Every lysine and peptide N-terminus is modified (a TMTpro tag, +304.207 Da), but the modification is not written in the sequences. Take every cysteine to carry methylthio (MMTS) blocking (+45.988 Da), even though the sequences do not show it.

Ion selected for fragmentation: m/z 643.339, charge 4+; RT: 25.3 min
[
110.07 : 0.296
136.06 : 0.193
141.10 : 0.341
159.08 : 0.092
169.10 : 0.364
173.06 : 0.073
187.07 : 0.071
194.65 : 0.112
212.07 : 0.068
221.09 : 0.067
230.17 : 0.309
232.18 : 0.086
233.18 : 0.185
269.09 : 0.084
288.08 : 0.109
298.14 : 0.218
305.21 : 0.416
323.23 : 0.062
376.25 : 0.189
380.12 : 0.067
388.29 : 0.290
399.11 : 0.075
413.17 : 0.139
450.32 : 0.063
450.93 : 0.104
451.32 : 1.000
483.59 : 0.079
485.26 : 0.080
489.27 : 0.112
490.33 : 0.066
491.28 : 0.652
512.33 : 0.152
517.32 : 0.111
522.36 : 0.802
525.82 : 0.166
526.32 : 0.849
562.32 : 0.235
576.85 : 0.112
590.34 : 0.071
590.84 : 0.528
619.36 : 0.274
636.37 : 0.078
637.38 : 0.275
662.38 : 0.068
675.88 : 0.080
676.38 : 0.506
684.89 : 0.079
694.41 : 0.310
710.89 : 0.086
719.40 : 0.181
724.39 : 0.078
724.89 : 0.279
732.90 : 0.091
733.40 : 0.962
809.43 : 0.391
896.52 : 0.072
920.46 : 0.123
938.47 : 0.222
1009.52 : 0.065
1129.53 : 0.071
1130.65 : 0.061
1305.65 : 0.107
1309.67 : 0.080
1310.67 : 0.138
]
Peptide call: ADAGKEGNNPAENGDAK
Est. probability: 99%
Other possibilities: none in contention
Calculated mass: 2569.3554 Da; Intensity explained: 64%; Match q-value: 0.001; Protein: Non-histone chromosomal protein HMG-17 (HMGN2, P05204); Position in protein: 60-76; Organism: Homo sapiens; Precursor neutral mass: 2569.327 Da; Residues whose order the peaks leave open: G4-K5, P10-N13
Peak assignments: 451.32 -> y1+, 733.40 -> b9++, 526.32 -> b5++, 522.36 -> y2+, 491.28 -> b2+, 590.84 -> b6++, 676.38 -> b8++, 305.21 -> whole tag, 169.10 -> PA internal, 141.10 -> PA-CO internal, 694.41 -> y4+, 724.89 -> b9-NH3++, 637.38 -> y3+, 619.36 -> b7++, 562.32 -> b3+, 298.14 -> PAE internal, 376.25 -> b1+, 920.46 -> y6-NH3+, 517.32 -> b5-H2O++, 159.08 -> DA-CO internal, 724.39 -> b9-H2O++, 173.06 -> GD internal, 187.07 -> DA internal, 490.33 -> GK internal

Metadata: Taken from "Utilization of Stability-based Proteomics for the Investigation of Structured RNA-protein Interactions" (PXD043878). Taxon: Homo sapiens. Conditions of this sample: strain: LNCaP; material: nuclear lysate. The peptides result from digestion with trypsin. Fragment spectra were generated by HCD and measured on Orbitrap Exploris 480.